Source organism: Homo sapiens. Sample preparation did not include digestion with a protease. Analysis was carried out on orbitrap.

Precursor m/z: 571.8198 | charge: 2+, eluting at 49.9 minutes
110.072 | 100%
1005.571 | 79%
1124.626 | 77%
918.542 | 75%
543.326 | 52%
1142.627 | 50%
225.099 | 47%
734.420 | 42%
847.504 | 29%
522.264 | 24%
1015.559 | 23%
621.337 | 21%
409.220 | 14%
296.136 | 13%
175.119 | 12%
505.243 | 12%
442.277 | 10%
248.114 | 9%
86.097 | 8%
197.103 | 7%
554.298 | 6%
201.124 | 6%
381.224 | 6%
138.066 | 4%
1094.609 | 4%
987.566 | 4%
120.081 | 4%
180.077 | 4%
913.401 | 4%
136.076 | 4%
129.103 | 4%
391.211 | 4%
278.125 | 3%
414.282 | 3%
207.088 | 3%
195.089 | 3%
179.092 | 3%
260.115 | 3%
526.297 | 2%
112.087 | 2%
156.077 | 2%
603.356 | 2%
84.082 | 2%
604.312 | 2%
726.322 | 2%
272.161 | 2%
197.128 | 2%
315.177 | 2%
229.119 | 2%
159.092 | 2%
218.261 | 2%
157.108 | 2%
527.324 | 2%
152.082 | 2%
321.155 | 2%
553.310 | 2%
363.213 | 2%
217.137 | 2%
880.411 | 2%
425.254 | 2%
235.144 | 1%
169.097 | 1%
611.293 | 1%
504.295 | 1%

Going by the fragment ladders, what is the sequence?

The precursor at m/z 571.8198, charge 2+, has a neutral mass of 1141.625 Da.

y series, reading in from the C-terminus, initial value water plus a proton (19.018):
y1 175.119: +156.101 = R
y 522.264: +347.145 = a gap (residues unknown)
y 621.337: +99.073 = V
y 734.420: +113.083 = L/I
y 847.504: +113.084 = L/I
y 918.542: +71.038 = A
y 1005.571: +87.029 = S
Remainder from the last y ion to MH+: 137.06 = H

With a proton (1.007) as the starting point, the b ladder from the N-terminus reads:
b2 225.099: +224.092 = tentatively H + S, order unknown
b3 296.136: +71.037 = A
b4 409.220: +113.084 = L/I

The steps fix HSALLV(347.145 Da)R, where a mass stands for residues that they leave open. I and L are not distinguished.

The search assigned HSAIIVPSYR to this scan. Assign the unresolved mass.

347.145: PSY, 347.148 by calculation
Whole peptide: calculated 1141.624 Da, measured 1141.625.

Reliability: high, 99%
Interpreted peaks: {"immonium H": 110.072, "y9": 1005.571, "y8": 918.542, "precursor": 1142.627, "b2": 225.099, "y6": 734.420, "y7": 847.504, "y4": 522.264, "y5": 621.337, "b4": 409.220, "b3": 296.136, "y1": 175.119, "y4-NH3": 505.243, "immonium L/I": 86.097, "a2": 197.103, "a4": 381.224, "y9-H2O": 987.566, "immonium Y": 136.076, "b4-H2O": 391.211, "b3-H2O": 278.125, "b2-H2O": 207.088, "immonium R-NH3": 112.087, "b6-H2O": 603.356, "y5-NH3": 604.312, "int SAI": 272.161, "int VP": 197.128, "y1-H2O": 157.108, "y2-NH3": 321.155, "b5-H2O": 504.295}